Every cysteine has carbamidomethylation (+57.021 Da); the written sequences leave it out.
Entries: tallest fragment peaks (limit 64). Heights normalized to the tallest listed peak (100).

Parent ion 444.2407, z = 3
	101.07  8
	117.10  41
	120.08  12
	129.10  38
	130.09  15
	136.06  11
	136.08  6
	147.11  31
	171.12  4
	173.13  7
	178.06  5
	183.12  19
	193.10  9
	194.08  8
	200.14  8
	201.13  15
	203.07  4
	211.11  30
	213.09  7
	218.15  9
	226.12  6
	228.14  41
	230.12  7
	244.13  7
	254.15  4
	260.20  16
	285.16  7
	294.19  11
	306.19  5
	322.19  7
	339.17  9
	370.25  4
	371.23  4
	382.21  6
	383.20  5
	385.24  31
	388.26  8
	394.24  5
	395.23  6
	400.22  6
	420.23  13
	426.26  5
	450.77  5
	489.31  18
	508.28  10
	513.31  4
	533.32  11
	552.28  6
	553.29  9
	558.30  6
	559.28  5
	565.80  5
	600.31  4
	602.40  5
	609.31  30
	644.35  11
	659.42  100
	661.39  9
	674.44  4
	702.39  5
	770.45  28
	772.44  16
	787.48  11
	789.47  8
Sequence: ISDDKLTYTFK 99%
Molecular formula: C61H95N13O20
Theoretical neutral mass: 1329.6816 Da
Precursor mass error: +14.0 ppm
Backbone bonds with an ion: 9 of 10
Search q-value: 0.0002
Measured neutral mass: 1329.700 Da
Fragment annotation:
immonium F	120.08
y1-H2O	129.10
y1-NH3	130.09
immonium Y	136.08
y1	147.11
a2	173.13
b2-H2O	183.12
b2	201.13
y2	294.19
y3	395.23
y7++	450.77
y8++	508.28
y4	558.30
b5	559.28
y9++	565.80
y10-H2O++	600.31
y10++	609.31
y6	772.44

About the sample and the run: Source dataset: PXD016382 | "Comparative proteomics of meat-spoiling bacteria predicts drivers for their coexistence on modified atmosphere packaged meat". Conditions of this sample: material: bacterial cells; medium: meat simulation medium; time: exponential growth phase. Proteolytic enzyme: trypsin. The measurements used Q Exactive HF-X as the mass spectrometer and HCD for fragmentation.